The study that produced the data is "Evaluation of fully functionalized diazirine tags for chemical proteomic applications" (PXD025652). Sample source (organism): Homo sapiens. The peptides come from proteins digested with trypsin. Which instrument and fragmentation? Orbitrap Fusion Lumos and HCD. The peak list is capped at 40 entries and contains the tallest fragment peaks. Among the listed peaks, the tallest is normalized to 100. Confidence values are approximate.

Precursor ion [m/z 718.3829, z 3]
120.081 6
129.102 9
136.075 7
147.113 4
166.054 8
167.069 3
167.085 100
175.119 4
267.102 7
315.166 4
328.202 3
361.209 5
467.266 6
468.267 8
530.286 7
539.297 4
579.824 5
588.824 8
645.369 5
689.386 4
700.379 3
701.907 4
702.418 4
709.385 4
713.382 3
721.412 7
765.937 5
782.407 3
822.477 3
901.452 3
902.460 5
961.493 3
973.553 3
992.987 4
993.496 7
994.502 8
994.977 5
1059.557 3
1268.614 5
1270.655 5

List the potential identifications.
LRSHINPTGTVLLQLENTM(+15.99) (prob. 0.99)

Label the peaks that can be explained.
  588.824 b11++
  166.054 y1
  530.286 b10-H2O++
  267.102 y2
  721.412 b6
  579.824 b11-H2O++
  765.937 b14++
  645.369 b12++
  361.209 b6++
  539.297 b10++
  701.907 b13++
  822.477 b15++
  1059.557 b10-H2O

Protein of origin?
Alpha-galactosidase A (GLA, P06280), residues 403 to 421.

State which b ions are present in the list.
b6, b10, b11, b12, b13, b14 and b15.

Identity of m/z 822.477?
Ion: b15++. m/z: 822.477. Corresponds to the first 15 residues (LRSHINPTGTVLLQL), charge 2+.

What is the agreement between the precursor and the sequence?
The error is -1.9 ppm relative to the theoretical m/z of 718.3843.